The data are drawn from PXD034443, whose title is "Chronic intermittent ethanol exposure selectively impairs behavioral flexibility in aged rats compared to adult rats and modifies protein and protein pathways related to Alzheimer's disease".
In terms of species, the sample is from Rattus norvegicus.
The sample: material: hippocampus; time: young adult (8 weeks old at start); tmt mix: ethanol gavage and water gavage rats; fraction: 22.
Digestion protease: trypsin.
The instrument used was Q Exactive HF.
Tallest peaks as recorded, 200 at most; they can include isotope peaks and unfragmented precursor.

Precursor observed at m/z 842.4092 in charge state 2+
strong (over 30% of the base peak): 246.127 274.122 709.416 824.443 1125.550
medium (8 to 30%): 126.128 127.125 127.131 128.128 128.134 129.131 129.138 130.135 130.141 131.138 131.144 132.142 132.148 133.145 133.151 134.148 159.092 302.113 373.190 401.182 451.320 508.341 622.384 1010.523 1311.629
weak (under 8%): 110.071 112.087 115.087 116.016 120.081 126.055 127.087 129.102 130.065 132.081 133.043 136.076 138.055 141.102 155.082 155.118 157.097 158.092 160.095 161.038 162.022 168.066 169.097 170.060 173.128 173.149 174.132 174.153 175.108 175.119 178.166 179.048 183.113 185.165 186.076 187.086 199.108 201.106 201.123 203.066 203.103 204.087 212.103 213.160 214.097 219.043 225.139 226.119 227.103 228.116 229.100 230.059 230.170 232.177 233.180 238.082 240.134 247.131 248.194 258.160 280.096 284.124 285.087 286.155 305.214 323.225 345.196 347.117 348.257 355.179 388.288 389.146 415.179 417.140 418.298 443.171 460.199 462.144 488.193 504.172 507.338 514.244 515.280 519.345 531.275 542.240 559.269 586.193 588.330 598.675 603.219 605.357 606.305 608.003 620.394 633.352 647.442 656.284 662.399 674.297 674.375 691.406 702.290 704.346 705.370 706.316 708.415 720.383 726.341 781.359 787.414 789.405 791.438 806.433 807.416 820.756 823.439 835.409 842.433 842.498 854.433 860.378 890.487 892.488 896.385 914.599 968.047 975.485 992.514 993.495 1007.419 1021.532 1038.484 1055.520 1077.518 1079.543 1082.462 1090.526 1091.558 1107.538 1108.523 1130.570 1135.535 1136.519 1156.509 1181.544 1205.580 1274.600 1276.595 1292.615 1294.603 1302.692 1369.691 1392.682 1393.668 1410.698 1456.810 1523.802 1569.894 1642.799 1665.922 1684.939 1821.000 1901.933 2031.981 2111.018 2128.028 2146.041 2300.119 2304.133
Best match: C[+57.0215]IVWDWDSNGK[+304.2071]
Reliability: very high
Calculated mass: 1682.8047 Da
Mass error: -0.5 ppm
Intensity explained: 81%
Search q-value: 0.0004
Species: Rattus norvegicus
Neutral mass: 1682.804 Da
Order taken from the database: C1-I2
Peak assignments:
  451.320 y1 +K[+304.2071]
  508.341 y2 +G
  622.384 y3 +N
  709.416 y4 +S
  824.443 y5 +D
  1010.523 y6 +W
  1125.550 y7 +D
  1311.629 y8 +W
  1410.698 y9 +V
  274.122 b2 +C[+57.0215]I
  373.190 b3 +V
  559.269 b4 +W
  674.297 b5 +D
  860.378 b6 +W
  605.357 y3-NH3
  691.406 y4-H2O
  806.433 y5-H2O
  807.416 y5-NH3
  992.514 y6-H2O
  993.495 y6-NH3
  1107.538 y7-H2O
  1108.523 y7-NH3
  1294.603 y8-NH3
  1392.682 y9-H2O
  1393.668 y9-NH3
  355.179 b3-H2O
  656.284 b5-H2O
  246.127 a2
  345.196 a3
  531.275 a4
  185.165 internal IV-CO
  203.066 internal DS
  213.160 internal IV
  258.160 internal VW-CO
  286.155 internal VW
  302.113 internal WD
  389.146 internal WDS
  401.182 internal VWD
  417.140 internal DWD
  488.193 internal WDW
  504.172 internal DWDS
  603.219 internal WDWD
  133.043 imm(C(cam))
  159.092 imm(W)
  305.214 cleaved tag
  126.128 reporter
  127.125 reporter
  127.131 reporter
  128.128 reporter
  128.134 reporter
  129.131 reporter
  129.138 reporter
  130.135 reporter
  130.141 reporter
  131.138 reporter
  131.144 reporter
  132.142 reporter
  132.148 reporter
  133.145 reporter
  133.151 reporter
  134.148 reporter
  160.095 imm(W) M+1
  247.131 a2 M+1